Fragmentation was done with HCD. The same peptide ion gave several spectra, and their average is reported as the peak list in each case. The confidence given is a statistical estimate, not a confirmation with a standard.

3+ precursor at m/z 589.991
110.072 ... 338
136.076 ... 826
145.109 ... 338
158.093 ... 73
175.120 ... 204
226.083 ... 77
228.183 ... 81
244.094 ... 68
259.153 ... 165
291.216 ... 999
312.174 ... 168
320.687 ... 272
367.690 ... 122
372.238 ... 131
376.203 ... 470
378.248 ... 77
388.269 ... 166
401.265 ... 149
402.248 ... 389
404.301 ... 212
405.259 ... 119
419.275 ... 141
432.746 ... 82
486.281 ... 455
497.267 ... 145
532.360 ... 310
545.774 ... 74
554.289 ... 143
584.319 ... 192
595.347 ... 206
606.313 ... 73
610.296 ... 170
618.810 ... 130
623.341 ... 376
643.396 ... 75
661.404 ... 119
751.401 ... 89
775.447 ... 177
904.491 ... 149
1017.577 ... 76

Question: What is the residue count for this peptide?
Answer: It contains 12 residues.

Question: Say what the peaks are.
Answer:
291.216	y(1)
419.275	y(2)
532.360	y(3)
661.404	y(4)
775.447	y(5)
904.491	y(6)
1017.577	y(7)
259.153	b(1)
372.238	b(2)
486.281	b(3)
623.341	b(4)
312.174	b(4)^2
751.401	b(5)
376.203	b(5)^2
432.746	b(6)^2
497.267	b(7)^2
554.289	b(8)^2
618.810	b(9)^2
401.265	y(2)-H2O
402.248	y(2)-NH3
643.396	y(4)-H2O
606.313	b(4)-NH3
367.690	b(5)-NH3^2
545.774	b(8)-NH3^2
610.296	b(9)-NH3^2
595.347	a(4)
584.319	precursor-NH3^3
226.083	internal-EN-H2O
244.094	internal-EN
110.072	imm. H
145.109	tag ion

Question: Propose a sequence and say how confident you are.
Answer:
#1 (+144.10)-NINHQLENELQK(+144.10) - almost certain

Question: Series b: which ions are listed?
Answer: b1, b2, b3, b4, b5, b6, b7, b8 and b9.

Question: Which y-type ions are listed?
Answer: y1, y2, y3, y4, y5, y6 and y7.